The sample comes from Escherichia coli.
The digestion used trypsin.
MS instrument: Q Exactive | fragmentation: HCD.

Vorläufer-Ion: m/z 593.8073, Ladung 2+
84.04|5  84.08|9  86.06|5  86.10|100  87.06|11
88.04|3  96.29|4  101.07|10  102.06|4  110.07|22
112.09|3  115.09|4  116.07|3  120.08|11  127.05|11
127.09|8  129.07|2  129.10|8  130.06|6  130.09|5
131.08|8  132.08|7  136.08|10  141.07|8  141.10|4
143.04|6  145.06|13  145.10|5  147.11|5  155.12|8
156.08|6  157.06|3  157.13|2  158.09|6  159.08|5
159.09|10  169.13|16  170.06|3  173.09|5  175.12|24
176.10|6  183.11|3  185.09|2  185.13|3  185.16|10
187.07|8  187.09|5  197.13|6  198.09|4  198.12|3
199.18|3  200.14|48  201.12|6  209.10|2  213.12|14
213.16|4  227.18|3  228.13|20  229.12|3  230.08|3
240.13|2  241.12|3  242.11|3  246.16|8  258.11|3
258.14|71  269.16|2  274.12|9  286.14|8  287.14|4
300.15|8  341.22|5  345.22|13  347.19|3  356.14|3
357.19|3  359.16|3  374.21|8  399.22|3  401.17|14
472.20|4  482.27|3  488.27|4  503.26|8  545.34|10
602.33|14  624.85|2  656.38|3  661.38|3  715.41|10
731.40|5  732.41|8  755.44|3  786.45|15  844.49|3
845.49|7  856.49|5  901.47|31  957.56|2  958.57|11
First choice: [Carbamidomethyl]-DIDALVEQAR
Confidence: 70%
Observed mass: 1185.600 Da
Fragment assignments:
84.04 → imm(E-H2O)
86.10 → imm(L/I)
88.04 → imm(D)
101.07 → imm(Q)
102.06 → imm(E)
112.09 → imm(R-NH3)
145.06 → a1
158.09 → y1-NH3
175.12 → y1
246.16 → y2
258.14 → a2
286.14 → b2
300.15 → int(IDA)
357.19 → y3-NH3
374.21 → y3
399.22 → int(DALV)
401.17 → b3
503.26 → y4
602.33 → y5
715.41 → y6
786.45 → y7
901.47 → y8